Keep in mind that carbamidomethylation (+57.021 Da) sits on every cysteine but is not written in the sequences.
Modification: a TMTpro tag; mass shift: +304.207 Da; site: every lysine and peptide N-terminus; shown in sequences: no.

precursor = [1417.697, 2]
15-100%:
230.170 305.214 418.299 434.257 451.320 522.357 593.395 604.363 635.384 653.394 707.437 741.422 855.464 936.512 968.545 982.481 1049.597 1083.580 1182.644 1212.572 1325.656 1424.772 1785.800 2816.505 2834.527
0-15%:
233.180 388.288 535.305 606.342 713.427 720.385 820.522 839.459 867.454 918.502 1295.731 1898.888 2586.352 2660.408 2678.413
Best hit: ETANFDTEISEEDIPGEW[+15.9949]K
Match confidence: 90%
Formula: C112[13C]14H190N24[15N]4O45; Monoisotopic mass: 2833.3791 Da; Matched intensity: 48%; Source protein: Titin (TTN, A0A9F5I8Y1); Position in protein: 10704-10722; Observed mass: 2833.379 Da; Residues whose order the peaks leave open: T7-E8, S10-D13, G16-E17
Labelled peaks:
* 305.214 = intact tag
* 434.257 = b1
* 451.320 = y1
* 535.305 = b2
* 606.342 = b3
* 635.384 = y2-H2O
* 653.394 = y2
* 720.385 = b4
* 839.459 = y4
* 867.454 = b5
* 918.502 = y5-H2O
* 936.512 = y5
* 982.481 = b6
* 1049.597 = y6
* 1212.572 = b8
* 1325.656 = b9
* 1785.800 = b13
* 1898.888 = b14

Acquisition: Species: Python bivittatus. Experimental condition: material: heart ventricle tissue; mixed: pooled feeding timepoints (TMT multiplex). Protein digestion was performed with trypsin. Spectra from Q Exactive HF-X. Processing: isotope clusters collapsed and converted to charge 1; other peaks left as measured.